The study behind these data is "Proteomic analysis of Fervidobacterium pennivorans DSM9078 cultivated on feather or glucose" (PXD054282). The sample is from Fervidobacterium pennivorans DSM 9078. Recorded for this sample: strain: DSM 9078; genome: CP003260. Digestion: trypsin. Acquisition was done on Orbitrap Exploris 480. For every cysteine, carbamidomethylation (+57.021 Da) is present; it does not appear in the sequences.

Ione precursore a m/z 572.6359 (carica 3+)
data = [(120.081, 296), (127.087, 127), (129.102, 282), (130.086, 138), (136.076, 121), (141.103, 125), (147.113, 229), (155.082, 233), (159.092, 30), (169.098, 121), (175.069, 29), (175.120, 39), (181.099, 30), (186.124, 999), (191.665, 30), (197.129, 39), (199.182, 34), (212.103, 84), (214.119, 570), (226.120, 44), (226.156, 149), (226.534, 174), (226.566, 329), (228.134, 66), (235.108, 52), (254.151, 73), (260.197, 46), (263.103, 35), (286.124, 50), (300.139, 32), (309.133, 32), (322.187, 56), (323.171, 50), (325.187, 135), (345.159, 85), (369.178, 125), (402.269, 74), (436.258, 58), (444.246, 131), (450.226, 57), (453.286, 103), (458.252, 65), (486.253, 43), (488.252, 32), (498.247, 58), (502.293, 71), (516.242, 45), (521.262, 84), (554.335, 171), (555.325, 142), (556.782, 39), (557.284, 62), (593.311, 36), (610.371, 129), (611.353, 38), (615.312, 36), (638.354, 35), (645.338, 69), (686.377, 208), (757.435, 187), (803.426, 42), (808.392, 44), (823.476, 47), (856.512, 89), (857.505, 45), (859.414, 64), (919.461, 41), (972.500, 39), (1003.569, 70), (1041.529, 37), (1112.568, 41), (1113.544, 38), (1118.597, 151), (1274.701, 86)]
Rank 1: NVMPGVDFVFHAAALK
Match confidence: 99%
Modifications: none; Elemental formula: C80H122N20O20S; Theoretical neutral mass: 1714.8865 Da; Bond coverage: 11 of 15; Taxon: Fervidobacterium pennivorans; Precursor neutral mass: 1714.886 Da
Marked peaks:
m/z 186.124: a2+
m/z 214.119: b2+
m/z 120.081: Imm-F
m/z 129.102: y1-H2O+
m/z 155.082: internal-PG
m/z 147.113: y1+
m/z 686.377: y13++
m/z 757.435: y7+
m/z 1118.597: y10+
m/z 130.086: y1-NH3+
m/z 610.371: y6+
m/z 127.087: internal-PG-CO
m/z 369.178: internal-PGVD
m/z 856.512: y8+
m/z 1274.701: y12+
m/z 345.159: b3+
m/z 402.269: y4+
m/z 254.151: internal-PGV
m/z 502.293: y9++
m/z 1003.569: y9+
m/z 235.108: internal-DF-CO
m/z 286.124: internal-MPG
m/z 260.197: y2+
m/z 516.242: internal-PGVDF
m/z 615.312: internal-PGVDFV
m/z 263.103: internal-DF